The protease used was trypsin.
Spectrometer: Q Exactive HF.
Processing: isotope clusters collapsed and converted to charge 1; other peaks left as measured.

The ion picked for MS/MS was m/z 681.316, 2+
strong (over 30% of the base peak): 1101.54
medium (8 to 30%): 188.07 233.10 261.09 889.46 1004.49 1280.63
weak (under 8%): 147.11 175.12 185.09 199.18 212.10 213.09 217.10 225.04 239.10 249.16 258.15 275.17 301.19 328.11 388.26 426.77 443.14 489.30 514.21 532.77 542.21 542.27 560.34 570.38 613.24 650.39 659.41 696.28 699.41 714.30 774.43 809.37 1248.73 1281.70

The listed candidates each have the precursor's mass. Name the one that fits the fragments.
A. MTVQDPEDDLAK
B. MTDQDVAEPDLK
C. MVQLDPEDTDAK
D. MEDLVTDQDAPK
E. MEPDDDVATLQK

E, namely MEPDDDVATLQK. Ion types: b and y; matched: 2 for A, 2 for B, 1 for C, 3 for D and 11 for E.

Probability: 99%
Assigned peaks: 1101.54 = y10; 233.10 = a2; 261.09 = b2; 1004.49 = y9; 889.46 = y8; 560.34 = y5; 443.14 = int. PDDD; 328.11 = int. PDD; 489.30 = y4; 659.41 = y6; 275.17 = y2; 388.26 = y3; 185.09 = int. PD-28; 213.09 = int. PD; 147.11 = y1; 258.15 = y2-17; 542.21 = int. PDDDV; 774.43 = y7; 542.27 = y10-18^2+; 613.24 = int. PDDDVA